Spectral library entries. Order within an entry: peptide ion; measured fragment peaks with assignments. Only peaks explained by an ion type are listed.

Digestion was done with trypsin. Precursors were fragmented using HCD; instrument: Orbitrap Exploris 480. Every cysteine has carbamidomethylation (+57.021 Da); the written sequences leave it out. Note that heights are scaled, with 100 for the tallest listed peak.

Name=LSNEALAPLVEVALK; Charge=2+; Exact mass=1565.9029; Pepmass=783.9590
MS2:
<mz>102.055</mz><i>13</i> immonium E
<mz>129.102</mz><i>39</i> y1-H2O
<mz>147.112</mz><i>11</i> y1
<mz>173.128</mz><i>13</i> a2
<mz>201.124</mz><i>12</i> b2
<mz>444.208</mz><i>12</i> b4
<mz>497.235</mz><i>10</i> b5-H2O
<mz>498.220</mz><i>10</i> b5-NH3
<mz>515.242</mz><i>20</i> b5
<mz>681.352</mz><i>17</i> b7-H2O
<mz>682.345</mz><i>15</i> b7-NH3
<mz>868.550</mz><i>100</i> y8
<mz>939.587</mz><i>72</i> y9
<mz>1052.673</mz><i>52</i> y10
<mz>1123.709</mz><i>34</i> y11
<mz>1252.750</mz><i>10</i> y12
//
Conf.: 0.99